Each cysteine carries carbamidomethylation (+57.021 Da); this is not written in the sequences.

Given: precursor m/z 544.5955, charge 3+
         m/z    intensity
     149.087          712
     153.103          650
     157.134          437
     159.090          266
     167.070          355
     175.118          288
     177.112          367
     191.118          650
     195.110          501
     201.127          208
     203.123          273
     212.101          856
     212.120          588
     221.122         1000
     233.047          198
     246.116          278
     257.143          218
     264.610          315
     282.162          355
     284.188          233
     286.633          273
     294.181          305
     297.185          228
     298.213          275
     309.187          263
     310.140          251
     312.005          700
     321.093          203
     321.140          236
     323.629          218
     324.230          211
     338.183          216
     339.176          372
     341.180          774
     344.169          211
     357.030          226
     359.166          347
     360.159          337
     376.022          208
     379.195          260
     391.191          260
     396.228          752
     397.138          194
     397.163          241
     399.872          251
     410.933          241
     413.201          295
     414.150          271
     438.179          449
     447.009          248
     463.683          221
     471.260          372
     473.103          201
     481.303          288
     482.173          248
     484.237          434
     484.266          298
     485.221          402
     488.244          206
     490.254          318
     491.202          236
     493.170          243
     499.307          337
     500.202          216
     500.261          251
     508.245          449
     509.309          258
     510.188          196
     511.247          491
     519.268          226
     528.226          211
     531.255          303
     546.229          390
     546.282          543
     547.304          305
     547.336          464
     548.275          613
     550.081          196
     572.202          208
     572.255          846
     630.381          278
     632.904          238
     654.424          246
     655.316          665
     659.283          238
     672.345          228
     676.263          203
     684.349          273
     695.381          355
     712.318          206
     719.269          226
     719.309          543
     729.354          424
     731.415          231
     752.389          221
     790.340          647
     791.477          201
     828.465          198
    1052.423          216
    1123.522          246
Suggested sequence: IAPNLADFAFSM[+15.9949]YR - 0.99
Mods: oxidation on M12; Bonds covered: 9 of 13; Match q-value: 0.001; Observed mass: 1630.765 Da
What each peak is:
572.26: y(4)
396.23: b(4)
655.32: y(5)-CH4SO
790.34: y(6)
719.31: y(5)
157.13: a(2)
485.22: y(3)
695.38: b(7)
360.16: y(5)++
175.12: y(1)
286.63: y(4)++
379.20: b(4)-NH3
509.31: b(5)
338.18: y(2)

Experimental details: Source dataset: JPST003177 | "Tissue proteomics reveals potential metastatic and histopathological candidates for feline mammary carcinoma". Cleavage enzyme: trypsin.